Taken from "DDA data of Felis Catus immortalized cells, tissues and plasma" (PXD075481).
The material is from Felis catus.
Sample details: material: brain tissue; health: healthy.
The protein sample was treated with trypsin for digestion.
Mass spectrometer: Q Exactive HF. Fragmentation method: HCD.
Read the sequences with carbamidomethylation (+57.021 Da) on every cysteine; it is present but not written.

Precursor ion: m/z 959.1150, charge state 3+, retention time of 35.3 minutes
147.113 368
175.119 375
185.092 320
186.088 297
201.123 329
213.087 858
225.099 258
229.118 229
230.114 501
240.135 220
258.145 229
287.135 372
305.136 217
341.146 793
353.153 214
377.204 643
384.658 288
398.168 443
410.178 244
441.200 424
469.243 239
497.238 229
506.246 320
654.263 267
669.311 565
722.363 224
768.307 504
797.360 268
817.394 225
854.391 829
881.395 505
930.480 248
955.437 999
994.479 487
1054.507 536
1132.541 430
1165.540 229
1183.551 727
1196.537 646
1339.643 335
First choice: HSQGPM[+15.9949]NLLSDPDQGVEVTGQYETEK
Certainty: near certain, 99%
Alternative assignments: none in contention
Mods: oxidation on M6
Explained intensity: 89%
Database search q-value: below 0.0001
From protein: Inter-alpha-trypsin inhibitor heavy chain 4 (ITIH4, A0ABI7XZM6)
Location: 810-835
Taxon: Felis catus
Peak labels:
y1 147.113
DP-CO internal 185.092
QG internal 186.088
LS internal 201.123
DP internal 213.087
b2 225.099
VE internal 229.118
y2-H2O 258.145
TGQ internal 287.135
PDQ internal 341.146
b3 353.153
y3 377.204
b7++ 384.658
PDQG internal 398.168
b4 410.178
b8++ 441.200
PDQGV internal 497.238
y4 506.246
b6 654.263
y5 669.311
b7 768.307
y6 797.360
b8-CH4SO 817.394
y7 854.391
b8 881.395
b9-CH4SO 930.480
y8 955.437
b9 994.479
y9 1054.507
b11-CH4SO 1132.541
y10-H2O 1165.540
y10 1183.551
b11 1196.537
y12 1339.643